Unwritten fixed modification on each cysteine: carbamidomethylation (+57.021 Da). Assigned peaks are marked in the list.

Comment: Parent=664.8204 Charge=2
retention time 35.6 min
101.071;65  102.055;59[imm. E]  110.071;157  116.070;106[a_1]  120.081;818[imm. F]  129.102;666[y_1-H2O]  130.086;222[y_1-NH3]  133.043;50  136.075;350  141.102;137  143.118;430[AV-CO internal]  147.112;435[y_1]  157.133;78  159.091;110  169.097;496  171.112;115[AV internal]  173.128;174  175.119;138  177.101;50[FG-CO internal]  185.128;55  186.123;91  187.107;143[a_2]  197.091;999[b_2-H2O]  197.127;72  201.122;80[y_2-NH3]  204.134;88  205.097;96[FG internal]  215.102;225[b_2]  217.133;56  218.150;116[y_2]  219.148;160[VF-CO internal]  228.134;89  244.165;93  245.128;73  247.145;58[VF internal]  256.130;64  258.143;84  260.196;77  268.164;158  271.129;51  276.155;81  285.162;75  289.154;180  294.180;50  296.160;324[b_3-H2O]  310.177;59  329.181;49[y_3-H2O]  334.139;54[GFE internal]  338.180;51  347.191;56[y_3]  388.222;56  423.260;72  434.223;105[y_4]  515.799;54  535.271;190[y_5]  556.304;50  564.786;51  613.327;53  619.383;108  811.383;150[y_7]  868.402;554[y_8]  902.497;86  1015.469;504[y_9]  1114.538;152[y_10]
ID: (ac)-TAVFGFETSEAK
ID confidence: 0.99
Competing matches: none
Mass error: -2.5 ppm
Backbone bonds with an ion: 9 of 11
Protein: Major vault protein (MVP, Q14764)
Location: 601-612
Species: Homo sapiens
Measured neutral mass: 1327.626 Da
Order not fixed by the main ion series: T1-A2, F6-E7

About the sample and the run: The biological material was derived from Homo sapiens. Recorded for this sample: run type: fraction series; strain: MHCC97H; material: cells; health: hepatocellular carcinoma; method: Q Exactive, data-dependent LC-MS/MS. The peptide ions were fragmented by HCD.